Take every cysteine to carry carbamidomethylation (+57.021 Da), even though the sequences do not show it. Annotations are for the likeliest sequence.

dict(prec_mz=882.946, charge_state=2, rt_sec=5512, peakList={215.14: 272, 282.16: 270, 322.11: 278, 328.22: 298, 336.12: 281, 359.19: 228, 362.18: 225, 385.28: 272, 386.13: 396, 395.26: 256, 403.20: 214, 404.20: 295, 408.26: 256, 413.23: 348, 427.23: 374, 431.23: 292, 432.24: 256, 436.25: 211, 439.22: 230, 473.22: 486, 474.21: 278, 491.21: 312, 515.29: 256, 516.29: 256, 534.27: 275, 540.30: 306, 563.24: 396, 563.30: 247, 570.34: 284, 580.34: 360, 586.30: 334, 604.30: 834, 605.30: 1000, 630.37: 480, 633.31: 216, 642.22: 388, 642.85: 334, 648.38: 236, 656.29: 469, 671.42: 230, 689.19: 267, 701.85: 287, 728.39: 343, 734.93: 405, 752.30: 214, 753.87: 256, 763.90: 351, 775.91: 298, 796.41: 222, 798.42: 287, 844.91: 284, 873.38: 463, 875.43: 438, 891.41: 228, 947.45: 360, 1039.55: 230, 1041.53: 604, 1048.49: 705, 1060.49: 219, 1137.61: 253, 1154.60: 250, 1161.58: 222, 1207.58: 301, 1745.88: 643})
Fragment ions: {"y4": 534.27, "y8": 947.45, "y9 +T": 1048.49, "y10 +I": 1161.58, "b3 +TM(+15.99)L": 362.18, "b4 +E": 491.21, "b5 +L": 604.30, "b5-CH4SO": 540.30, "b5-H2O": 586.30}
Match: TM(+15.99)LELITQLDGFDPR, probability 85%
PTMs: oxidation on M2; Bond coverage: 6 of 14; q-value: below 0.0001; Source protein: 26S proteasome regulatory subunit 7 homolog (rpt1, O42931); Organism: Schizosaccharomyces pombe; Observed mass: 1763.877 Da

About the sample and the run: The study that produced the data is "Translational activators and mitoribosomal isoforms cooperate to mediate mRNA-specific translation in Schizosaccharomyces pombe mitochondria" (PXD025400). Derived from Schizosaccharomyces pombe 927. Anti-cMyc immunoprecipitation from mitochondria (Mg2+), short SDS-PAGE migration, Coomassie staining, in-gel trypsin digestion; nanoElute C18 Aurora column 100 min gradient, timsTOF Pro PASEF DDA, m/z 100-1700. Proteins were proteolysed with trypsin. The instrument used was timsTOF Pro.